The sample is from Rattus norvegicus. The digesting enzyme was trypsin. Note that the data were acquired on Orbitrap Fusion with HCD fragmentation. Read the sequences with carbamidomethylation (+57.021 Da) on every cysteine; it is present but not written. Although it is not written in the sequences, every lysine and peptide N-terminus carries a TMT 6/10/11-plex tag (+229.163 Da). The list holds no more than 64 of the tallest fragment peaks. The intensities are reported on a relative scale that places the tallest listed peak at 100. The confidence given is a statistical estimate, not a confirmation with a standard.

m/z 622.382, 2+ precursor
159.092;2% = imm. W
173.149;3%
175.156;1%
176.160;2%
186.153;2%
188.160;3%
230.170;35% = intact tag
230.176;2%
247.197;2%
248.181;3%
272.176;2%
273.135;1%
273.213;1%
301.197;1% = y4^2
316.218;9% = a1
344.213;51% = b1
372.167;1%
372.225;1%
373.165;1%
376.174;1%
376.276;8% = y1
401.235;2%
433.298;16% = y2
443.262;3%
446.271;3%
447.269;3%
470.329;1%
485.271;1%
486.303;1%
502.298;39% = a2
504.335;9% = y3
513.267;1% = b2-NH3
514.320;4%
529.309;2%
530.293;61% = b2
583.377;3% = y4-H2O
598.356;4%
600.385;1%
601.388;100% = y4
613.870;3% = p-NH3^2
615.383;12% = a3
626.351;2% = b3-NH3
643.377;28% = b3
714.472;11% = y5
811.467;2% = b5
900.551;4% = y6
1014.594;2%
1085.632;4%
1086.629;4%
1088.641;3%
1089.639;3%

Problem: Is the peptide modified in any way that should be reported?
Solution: None to report.

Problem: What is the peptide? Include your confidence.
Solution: NWIPAGK
ID confidence: 99%
Next best: none found

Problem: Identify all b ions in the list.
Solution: b1, b2, b3 and b5.

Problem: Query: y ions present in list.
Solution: y1, y2, y3, y4, y5 and y6.

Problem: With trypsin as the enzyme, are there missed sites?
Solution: No missed cleavages.